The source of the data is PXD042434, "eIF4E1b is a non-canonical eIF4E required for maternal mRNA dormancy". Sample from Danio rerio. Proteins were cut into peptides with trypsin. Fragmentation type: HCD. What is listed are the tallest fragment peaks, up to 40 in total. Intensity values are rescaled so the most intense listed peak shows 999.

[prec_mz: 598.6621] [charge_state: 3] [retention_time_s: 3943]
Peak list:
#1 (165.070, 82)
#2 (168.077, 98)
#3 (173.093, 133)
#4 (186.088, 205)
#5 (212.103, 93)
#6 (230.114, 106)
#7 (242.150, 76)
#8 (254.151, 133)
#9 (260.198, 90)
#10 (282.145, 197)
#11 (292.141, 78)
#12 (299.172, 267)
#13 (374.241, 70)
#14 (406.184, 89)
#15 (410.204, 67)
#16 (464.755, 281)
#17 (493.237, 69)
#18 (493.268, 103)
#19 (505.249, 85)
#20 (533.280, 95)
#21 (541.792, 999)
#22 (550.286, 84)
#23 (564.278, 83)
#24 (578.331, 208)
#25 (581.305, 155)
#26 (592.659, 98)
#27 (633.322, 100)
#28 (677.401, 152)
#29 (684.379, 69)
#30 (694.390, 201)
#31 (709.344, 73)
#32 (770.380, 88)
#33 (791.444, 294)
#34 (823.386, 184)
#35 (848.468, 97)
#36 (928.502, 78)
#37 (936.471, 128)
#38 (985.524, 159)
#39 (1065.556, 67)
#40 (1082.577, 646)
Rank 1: QGLQTALPGHNVGFNIK [near certain, 99%]
Molecular formula: C80H128N24O23; Calculated mass: 1792.9584 Da; Precursor mass error: +3.4 ppm; Matched intensity: 84%; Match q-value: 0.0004; Species: Danio rerio; Termini: one end was not made by the enzyme
Interpreted peaks: {"541.792": "y10++", "1082.577": "y10", "791.444": "y7", "464.755": "y8++", "299.172": "b3", "578.331": "y5", "186.088": "b2", "694.390": "b7-H2O", "282.145": "b3-NH3", "985.524": "y9", "581.305": "b6-H2O", "677.401": "y6", "173.093": "int(TA)", "230.114": "int(QT)", "493.268": "y9++", "592.659": "p-H2O+++", "168.077": "b2-H2O", "848.468": "b9-H2O", "533.280": "y10-NH3++", "212.103": "int(QT-H2O)", "260.198": "y2", "406.184": "int(PGHN)", "550.286": "b11-H2O++", "928.502": "y8", "292.141": "int(PGH)", "242.150": "int(LQ)", "374.241": "y3", "684.379": "y13++", "1065.556": "y10-NH3", "410.204": "b4-NH3"}